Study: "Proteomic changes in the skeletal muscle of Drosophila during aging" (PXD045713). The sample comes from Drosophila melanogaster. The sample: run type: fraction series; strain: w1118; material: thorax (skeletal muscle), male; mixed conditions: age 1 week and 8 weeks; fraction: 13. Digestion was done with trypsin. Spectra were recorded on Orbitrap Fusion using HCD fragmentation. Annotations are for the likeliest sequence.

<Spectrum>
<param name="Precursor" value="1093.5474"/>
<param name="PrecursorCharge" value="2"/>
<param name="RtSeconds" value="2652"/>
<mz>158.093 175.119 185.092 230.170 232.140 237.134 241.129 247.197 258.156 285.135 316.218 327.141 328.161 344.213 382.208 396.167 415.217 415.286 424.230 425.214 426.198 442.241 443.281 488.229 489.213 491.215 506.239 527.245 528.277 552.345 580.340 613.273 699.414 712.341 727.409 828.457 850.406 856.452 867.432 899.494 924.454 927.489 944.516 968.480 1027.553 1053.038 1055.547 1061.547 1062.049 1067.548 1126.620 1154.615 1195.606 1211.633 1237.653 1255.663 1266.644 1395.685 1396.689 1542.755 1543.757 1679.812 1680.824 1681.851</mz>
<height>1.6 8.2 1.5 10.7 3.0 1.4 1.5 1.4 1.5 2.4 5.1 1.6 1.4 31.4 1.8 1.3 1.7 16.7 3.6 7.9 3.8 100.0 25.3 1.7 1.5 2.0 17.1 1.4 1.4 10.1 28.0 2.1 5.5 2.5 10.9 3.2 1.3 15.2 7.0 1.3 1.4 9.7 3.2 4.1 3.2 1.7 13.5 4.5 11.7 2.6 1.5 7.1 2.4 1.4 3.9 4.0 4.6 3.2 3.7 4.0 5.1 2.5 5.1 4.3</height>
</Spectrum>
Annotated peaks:
* 175.119 = y1 +R
* 506.239 = y4 +PSM(ox)
* 344.213 = b1 +(tmt)-N
* 443.281 = b2 +V
* 580.340 = b3 +H
* 727.409 = b4 +F
* 856.452 = b5 +E
* 927.489 = b6 +A
* 1055.547 = b7 +Q
* 1154.615 = b8 +V
* 1255.663 = b9 +T
* 158.093 = y1-NH3
* 258.156 = y2-CH4SO
* 442.241 = y4-CH4SO
* 488.229 = y4-H2O
* 489.213 = y4-NH3
* 867.432 = y8-CH4SO
* 968.480 = y9-CH4SO
* 1067.548 = y10-CH4SO
* 1195.606 = y11-CH4SO
* 1266.644 = y12-CH4SO
* 1395.685 = y13-CH4SO
* 1542.755 = y14-CH4SO
* 1679.812 = y15-CH4SO
* 1237.653 = b9-H2O
* 924.454 = b15-NH3 2+
* 316.218 = a1
* 415.286 = a2
* 552.345 = a3
* 699.414 = a4
* 828.457 = a5
* 899.494 = a6
* 1027.553 = a7
* 1126.620 = a8
* 1061.547 = precursor-CH4SO 2+
* 185.092 = internal PS
* 237.134 = internal VH
* 285.135 = internal HF
* 426.198 = internal PVND
* 230.170 = cleaved tag
* 1396.689 = y13-CH4SO M+1
* 1543.757 = y14-CH4SO M+1
Rank 1: (tmt)-NVHFEAQVTPVNDPSM(ox)R [99%]
Chemical formula: C91[13C]4H149N26[15N]O30S
Calculated mass: 2185.0789 Da
Explained intensity: 86%
Backbone bonds with an ion: 11 of 16
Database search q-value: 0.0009
From protein: Titin (sls, Q9I7U4)
Protein positions: 768-784
Neutral mass: 2185.080 Da
Residues the ladder does not order: P10-D13, P14-M16